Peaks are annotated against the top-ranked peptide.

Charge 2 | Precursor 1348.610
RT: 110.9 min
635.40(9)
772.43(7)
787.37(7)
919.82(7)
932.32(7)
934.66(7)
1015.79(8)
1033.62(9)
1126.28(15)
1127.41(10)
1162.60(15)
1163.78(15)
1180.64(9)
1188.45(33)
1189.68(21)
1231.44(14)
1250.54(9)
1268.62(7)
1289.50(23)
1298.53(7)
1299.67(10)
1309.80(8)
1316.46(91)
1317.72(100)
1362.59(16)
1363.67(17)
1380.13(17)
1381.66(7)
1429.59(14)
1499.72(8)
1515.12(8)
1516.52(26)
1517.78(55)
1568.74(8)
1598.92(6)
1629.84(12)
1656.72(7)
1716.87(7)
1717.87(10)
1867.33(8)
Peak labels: [(1188.45, "y11"), (1316.46, "y12"), (1429.59, "y13"), (1516.52, "y14"), (1629.84, "y15"), (1716.87, "y16"), (1126.28, "y20++"), (1180.64, "b11"), (1298.53, "y12-H2O"), (1499.72, "y14-NH3"), (1162.60, "b11-H2O"), (1362.59, "b13-H2O")]
Shortlist:
* DAATSEYLESLSIKPFEYSGSDDAT (90%)
Modified residues: none
Molecular formula: C117H174N26O47
Intensity explained: 37%
Cleavages seen: 7 of 24
Protein match: Sulfite reductase [NADPH] subunit beta (sir1, Q1K9C2)
Species: Schizosaccharomyces pombe
Measured neutral mass: 2695.205 Da
Residues whose order the peaks leave open: D1-S5, E6-E9, P15-T25

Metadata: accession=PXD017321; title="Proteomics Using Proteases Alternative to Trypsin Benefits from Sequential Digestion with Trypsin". Source organism: Schizosaccharomyces pombe OY26. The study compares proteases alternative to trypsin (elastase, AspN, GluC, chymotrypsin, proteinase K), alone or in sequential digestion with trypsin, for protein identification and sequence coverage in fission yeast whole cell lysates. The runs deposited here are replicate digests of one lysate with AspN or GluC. Sample details: strain: oy26; material: whole cell lysate; extract: in-gel digest with AspN. Protease for the digest: Asp-N. Instrument: LTQ Orbitrap Elite; fragmentation: CID. Low-resolution MS/MS; allow 0.5 m/z on fragment masses.